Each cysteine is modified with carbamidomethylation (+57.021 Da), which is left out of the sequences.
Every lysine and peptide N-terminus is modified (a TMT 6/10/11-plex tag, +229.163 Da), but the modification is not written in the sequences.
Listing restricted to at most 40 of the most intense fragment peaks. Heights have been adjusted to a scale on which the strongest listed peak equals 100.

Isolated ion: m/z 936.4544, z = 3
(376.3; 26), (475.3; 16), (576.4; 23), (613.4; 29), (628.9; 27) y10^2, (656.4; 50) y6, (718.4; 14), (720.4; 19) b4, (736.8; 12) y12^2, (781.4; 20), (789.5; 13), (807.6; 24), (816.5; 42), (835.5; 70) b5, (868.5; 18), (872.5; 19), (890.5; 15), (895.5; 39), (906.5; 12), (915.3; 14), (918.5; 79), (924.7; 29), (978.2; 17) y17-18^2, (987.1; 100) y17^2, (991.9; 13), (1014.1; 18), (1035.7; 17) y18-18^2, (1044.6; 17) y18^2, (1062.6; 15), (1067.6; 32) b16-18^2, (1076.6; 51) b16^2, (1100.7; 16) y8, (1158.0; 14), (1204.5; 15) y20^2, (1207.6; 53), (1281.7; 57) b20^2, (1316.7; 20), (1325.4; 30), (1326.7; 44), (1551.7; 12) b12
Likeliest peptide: GICCDSQNNGSEGVSKPPSEAR
Probability: 0.90
Modified residues: only the fixed ones
Monoisotopic mass: 2806.3380 Da
Intensity explained: 45%
Cleavages seen: 8 of 21
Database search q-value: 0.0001
Source protein: ZZ-type zinc finger-containing protein 3 (ZZZ3, Q8IYH5)
Position in protein: 439-460
Taxon: Homo sapiens
Residues whose order the peaks leave open: G1-I2, S6-G10, S11-E12, G13-V14, S15-K16, P17-E20, A21-R22

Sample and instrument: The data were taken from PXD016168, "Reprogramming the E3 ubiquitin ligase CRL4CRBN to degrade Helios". This sample is of Homo sapiens origin. Sample details: run type: fraction series; strain: Jurkat; material: cells; health: T-cell acute lymphoblastic leukemia cell line; time: 4 hours; tmt channels: vehicle (DMSO) x3, ALV1 1 µM, ALV2 1 µM; fraction: 17. Digestion protease: trypsin. The spectra come from Orbitrap Fusion Lumos, and fragmentation was by CID. Fragment m/z values are accurate only to about 0.5.